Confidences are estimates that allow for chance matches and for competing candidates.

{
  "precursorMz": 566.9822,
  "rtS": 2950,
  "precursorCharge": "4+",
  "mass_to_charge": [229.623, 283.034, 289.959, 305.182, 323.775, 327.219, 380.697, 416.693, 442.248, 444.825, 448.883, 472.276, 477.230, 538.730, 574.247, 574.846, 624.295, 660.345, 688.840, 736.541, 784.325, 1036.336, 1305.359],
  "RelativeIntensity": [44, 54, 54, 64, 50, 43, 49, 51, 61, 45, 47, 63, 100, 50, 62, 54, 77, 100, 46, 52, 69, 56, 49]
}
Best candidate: DELHHSGWNAC[+57.0215]SSC[+57.0215]FGDASK
Confidence in the match: 0.90
Alternative assignments: none found
Formula: C93H133N29O34S2
Explained intensity: 32%
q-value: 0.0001
Precursor neutral mass: 2263.900 Da
Interpreted peaks: 305.18 y3; 477.23 y5; 624.30 y6; 784.33 y7; 538.73 b9++; 574.25 b10++

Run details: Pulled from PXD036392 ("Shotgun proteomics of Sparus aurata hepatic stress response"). The sample originates from Sparus aurata. The sample: material: liver; trial: net handling; time: 45 days. Proteolysis: trypsin. The instrument in this experiment was Q Exactive.